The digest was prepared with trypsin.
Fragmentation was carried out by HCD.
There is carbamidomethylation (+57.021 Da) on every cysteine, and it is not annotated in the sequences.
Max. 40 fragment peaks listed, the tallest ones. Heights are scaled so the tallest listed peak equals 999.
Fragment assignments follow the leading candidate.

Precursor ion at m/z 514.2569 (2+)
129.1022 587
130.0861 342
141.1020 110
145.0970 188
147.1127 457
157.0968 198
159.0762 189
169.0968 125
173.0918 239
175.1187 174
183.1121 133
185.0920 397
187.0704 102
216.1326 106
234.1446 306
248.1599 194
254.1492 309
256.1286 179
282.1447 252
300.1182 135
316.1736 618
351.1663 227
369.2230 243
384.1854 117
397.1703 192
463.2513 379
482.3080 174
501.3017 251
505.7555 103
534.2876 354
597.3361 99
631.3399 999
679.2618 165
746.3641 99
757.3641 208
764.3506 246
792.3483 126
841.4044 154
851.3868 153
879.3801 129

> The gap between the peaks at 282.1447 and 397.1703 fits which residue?
It works out to 115.0256, which fits aspartate (D) (residue mass 115.0269).

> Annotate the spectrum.
147.1127 -> y1 +K, 248.1599 -> y2 +T, 463.2513 -> y4 +SQ, 534.2876 -> y5 +A, 631.3399 -> y6 +P, 316.1736 -> y6^2+, 746.3641 -> y7 +D, 282.1447 -> b3 +(-17.03)-QGL, 397.1703 -> b4 +D, 129.1022 -> y1-H2O, 130.0861 -> y1-NH3, 254.1492 -> a3, 141.1020 -> int. PA-CO, 159.0762 -> int. AS, 169.0968 -> int. PA, 256.1286 -> int. PAS, 384.1854 -> int. PASQ

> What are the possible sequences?
(-17.03)-QGLDPASQTK, high, 99%

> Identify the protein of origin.
Kinesin light chain 2 (KLC2, Q9H0B6), residues 481 to 490.

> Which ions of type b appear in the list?
b3 and b4.

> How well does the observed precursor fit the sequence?
Computed m/z 514.2564, giving +1.0 ppm error.